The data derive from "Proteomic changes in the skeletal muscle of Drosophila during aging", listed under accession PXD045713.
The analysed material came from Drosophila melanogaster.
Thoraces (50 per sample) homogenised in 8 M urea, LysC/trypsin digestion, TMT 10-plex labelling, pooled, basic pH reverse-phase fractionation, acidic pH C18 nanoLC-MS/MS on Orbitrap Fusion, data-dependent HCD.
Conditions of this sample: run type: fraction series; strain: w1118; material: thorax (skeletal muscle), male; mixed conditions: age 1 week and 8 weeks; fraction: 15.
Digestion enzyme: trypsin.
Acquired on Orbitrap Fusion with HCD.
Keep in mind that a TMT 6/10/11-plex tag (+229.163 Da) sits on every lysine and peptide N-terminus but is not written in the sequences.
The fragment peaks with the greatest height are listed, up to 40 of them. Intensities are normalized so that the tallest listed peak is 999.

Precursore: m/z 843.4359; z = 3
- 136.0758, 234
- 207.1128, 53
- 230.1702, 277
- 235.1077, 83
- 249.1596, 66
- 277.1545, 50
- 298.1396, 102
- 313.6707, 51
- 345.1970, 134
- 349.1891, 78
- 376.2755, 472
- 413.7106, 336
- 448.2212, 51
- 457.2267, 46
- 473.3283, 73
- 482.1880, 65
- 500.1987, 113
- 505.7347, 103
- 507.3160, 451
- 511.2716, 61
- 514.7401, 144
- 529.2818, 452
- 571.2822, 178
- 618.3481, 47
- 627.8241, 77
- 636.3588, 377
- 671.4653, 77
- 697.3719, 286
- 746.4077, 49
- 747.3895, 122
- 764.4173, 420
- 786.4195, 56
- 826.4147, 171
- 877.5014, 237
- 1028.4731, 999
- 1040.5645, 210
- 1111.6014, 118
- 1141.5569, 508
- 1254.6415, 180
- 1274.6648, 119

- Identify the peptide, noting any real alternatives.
  DPSPAESDLIYAYLQEMK (0.99)

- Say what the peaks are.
  376.28: y1 | 507.32: y2 | 636.36: y3 | 764.42: y4 | 877.50: y5 | 1040.56: y6 | 1111.60: y7 | 1274.66: y8 | 345.20: b1 | 529.28: b3 | 697.37: b5 | 826.41: b6 | 1028.47: b8 | 1141.56: b9 | 1254.64: b10 | 618.35: y3-H2O | 746.41: y4-H2O | 747.39: y4-NH3 | 511.27: b3-H2O | 207.11: int(YA-CO) | 235.11: int(YA) | 249.16: int(IY-CO) | 277.15: int(IY) | 298.14: int(PAE) | 500.20: int(PAESD) | 136.08: imm(Y) | 230.17: intact tag